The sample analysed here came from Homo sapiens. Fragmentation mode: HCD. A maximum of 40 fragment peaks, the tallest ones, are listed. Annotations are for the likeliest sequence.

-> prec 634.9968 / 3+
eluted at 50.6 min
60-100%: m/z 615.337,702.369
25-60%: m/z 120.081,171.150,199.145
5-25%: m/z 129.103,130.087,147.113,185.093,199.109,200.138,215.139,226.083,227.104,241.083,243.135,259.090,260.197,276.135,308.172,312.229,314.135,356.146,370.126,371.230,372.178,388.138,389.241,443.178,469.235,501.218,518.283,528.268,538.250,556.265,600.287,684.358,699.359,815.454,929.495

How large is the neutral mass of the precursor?
By the relation M = (m/z − 1.00728) × 3, M is 1901.969 Da.

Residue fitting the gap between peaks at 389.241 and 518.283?
Observed difference: 129.042. Matching residue: glutamate (E). Residue mass: 129.043.

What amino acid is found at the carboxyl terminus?
That is lysine (K).

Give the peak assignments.
702.369: y6
615.337: y5
171.150: a2
120.081: immonium F
199.145: b2
356.146: int(PEE)
243.135: int(LE)
260.197: y2
699.359: b6
443.178: int(SPEE)
929.495: y8
815.454: y7
227.104: int(PE)
371.230: y3-H2O
308.172: y5²⁺
372.178: int(LEE)
215.139: int(LE-CO)
147.113: y1
276.135: int(FQ)
129.103: y1-H2O
501.218: int(LEEE)
389.241: y3
518.283: y4
370.126: int(EEE-H2O)
388.138: int(EEE)
684.358: y6-H2O
314.135: int(SPE)
199.109: int(PE-CO)
130.087: y1-NH3
312.229: b3
185.093: int(SP)

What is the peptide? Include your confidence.
VVLEEEFQNISPEELK
Confidence: 0.99

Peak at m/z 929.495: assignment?
For m/z 929.495, the assignment is y8: the last 8 residues (NISPEELK), charge 1+.

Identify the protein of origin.
Glia maturation factor gamma (GMFG, O60234), residues 43 to 58.

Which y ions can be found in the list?
y1, y2, y3, y4, y5, y6, y7 and y8.

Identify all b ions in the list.
b2, b3 and b6.